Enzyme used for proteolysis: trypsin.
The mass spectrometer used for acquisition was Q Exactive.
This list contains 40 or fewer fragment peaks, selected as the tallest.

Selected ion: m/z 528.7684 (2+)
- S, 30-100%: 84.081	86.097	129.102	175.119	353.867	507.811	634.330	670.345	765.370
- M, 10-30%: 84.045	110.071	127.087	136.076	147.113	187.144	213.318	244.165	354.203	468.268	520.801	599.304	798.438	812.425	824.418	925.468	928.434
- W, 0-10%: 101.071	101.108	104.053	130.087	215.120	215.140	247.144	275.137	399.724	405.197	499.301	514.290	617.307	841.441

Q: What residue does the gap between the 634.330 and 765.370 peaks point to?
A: The residue matching the gap of 131.040 is methionine (M), residue mass 131.040.

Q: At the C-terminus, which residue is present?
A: It is arginine (R).

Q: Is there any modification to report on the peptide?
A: No modifications to list.

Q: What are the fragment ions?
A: 175.119 = y1; 634.330 = y5; 765.370 = y6; 928.434 = y7; 617.307 = y5-NH3; 275.137 = b2-NH3; 405.197 = b3-H2O; 101.108 = a1; 84.045 = immonium Q-NH3; 84.081 = immonium K-NH3; 101.071 = immonium Q; 104.053 = immonium M; 136.076 = immonium Y

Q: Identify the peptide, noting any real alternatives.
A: KYMPAQYR, almost certain, 99%

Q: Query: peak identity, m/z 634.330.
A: m/z 634.330 = y5; the last 5 residues (PAQYR), charge 1+.

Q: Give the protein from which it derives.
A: serine--tRNA ligase (DPMN_004336, A0A9D4MSH3), residues 457 to 464.